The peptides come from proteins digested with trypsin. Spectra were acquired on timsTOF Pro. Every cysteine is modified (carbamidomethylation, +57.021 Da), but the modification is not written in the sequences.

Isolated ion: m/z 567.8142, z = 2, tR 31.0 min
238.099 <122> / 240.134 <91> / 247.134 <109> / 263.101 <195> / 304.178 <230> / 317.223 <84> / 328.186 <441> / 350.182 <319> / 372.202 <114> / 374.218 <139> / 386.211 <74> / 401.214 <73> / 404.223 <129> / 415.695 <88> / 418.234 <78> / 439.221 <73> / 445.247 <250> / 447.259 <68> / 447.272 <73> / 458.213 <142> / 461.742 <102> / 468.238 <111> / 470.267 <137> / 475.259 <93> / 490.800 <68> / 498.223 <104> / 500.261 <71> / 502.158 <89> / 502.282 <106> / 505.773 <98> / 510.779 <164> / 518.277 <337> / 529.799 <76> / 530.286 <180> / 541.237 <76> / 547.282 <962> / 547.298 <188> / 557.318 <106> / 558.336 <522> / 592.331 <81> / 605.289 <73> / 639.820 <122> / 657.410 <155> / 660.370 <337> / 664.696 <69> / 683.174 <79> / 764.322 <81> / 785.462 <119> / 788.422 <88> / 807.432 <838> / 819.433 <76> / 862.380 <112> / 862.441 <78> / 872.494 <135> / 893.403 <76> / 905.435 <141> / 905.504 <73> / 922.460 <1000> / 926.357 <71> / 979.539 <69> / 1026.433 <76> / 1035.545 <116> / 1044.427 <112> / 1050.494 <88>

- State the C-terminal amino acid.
  R, arginine.

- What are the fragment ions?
  418.23 [y3], 547.28 [y4], 660.37 [y5], 807.43 [y6], 404.22 [y6(2+)], 922.46 [y7], 461.74 [y7(2+)], 1035.55 [y8], 518.28 [y8(2+)], 328.19 [b3], 475.26 [b4], 401.21 [y3-NH3], 905.44 [y7-NH3], 447.26 [a4], 263.10 [int(DF)]

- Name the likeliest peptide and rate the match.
  - VLDFIEKDR (secure)

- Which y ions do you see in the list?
  y3, y4, y5, y6, y7 and y8.

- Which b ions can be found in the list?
  b3 and b4.

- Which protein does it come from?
  3-methylmercaptopropionyl-CoA ligase (CCNA_01017, A0A0H3C6Y6), residues 252 to 260.

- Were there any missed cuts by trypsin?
  Missed sites: 1, after K7.